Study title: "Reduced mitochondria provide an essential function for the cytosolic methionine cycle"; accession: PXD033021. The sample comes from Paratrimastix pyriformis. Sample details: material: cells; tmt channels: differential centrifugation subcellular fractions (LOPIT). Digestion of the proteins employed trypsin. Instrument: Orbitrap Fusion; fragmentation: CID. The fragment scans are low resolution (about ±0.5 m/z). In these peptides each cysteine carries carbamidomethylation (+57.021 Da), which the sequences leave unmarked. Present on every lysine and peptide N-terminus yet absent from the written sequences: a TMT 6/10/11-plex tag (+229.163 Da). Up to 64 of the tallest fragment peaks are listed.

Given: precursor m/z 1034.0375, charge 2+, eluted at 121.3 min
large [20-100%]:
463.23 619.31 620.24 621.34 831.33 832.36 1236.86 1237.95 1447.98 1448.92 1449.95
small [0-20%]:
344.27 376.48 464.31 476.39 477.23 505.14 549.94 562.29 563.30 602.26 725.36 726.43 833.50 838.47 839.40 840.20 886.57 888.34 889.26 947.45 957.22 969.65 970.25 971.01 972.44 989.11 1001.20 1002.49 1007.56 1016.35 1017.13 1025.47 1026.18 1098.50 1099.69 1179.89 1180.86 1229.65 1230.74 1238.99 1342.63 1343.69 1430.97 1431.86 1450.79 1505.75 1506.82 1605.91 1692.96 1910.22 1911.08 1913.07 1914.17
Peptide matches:
#1 NCDPN(deam)GPLMLYVSK [very strong]
Mass error: +1.1 ppm; Cleavages seen: 10 of 13; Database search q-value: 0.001; Observed mass: 2066.060 Da
Ions assigned: 376.48 (y1), 463.23 (y2), 562.29 (y3), 725.36 (y4), 838.47 (y5), 969.65 (y6), 1179.89 (y8), 1236.86 (y9), 1448.92 (y11), 344.27 (b1), 619.31 (b3), 831.33 (b5), 888.34 (b6), 1098.50 (b8), 1229.65 (b9), 1342.63 (b10), 1505.75 (b11), 1430.97 (y11-H2O), 1431.86 (y11-NH3), 602.26 (b3-NH3), 476.39 (a2), 464.31 (y2 M+1), 726.43 (y4 M+1), 832.36 (b5 M+1), 839.40 (y5 M+1), 1099.69 (b8 M+1), 1230.74 (b9 M+1), 1343.69 (b10 M+1), 1449.95 (y11 M+1)